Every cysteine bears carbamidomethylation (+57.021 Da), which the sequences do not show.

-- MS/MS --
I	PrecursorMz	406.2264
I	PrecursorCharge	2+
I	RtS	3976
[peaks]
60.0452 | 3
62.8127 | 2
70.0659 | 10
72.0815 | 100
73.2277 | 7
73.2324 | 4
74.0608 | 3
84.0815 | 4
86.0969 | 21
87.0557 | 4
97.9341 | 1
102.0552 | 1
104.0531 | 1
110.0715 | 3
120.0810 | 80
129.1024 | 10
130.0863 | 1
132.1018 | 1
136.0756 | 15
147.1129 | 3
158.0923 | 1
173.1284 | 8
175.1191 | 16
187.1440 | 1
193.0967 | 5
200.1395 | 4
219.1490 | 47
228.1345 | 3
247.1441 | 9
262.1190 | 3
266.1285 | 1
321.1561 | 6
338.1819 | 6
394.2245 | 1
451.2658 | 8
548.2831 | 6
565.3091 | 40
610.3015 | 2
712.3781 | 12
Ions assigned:
- y1, 175.1191
- y2, 338.1819
- y3, 451.2658
- y5, 565.3091
- y6, 712.3781
- b2, 247.1441
- y1-17, 158.0923
- y2-17, 321.1561
- y5-17, 548.2831
- a2, 219.1490
- int GGI, 228.1345
- int FGG, 262.1190
- Imm-V, 72.0815
- Imm-L/I, 86.0969
- Imm-F, 120.0810
- Imm-Y, 136.0756
Putative IDs: {"VFGGIYR": "confident, 98%"}
Mods: none | Molecular formula: C39H58N10O9 | Monoisotopic mass: 810.4388 Da | Cleavage: one end was not made by the enzyme | Order taken from the database: none

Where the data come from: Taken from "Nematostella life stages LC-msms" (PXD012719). The sample is from Nematostella vectensis. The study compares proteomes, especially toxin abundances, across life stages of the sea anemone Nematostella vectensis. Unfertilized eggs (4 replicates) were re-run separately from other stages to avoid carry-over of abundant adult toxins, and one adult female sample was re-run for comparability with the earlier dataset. For digestion, trypsin was used. These are HCD spectra acquired on Q Exactive.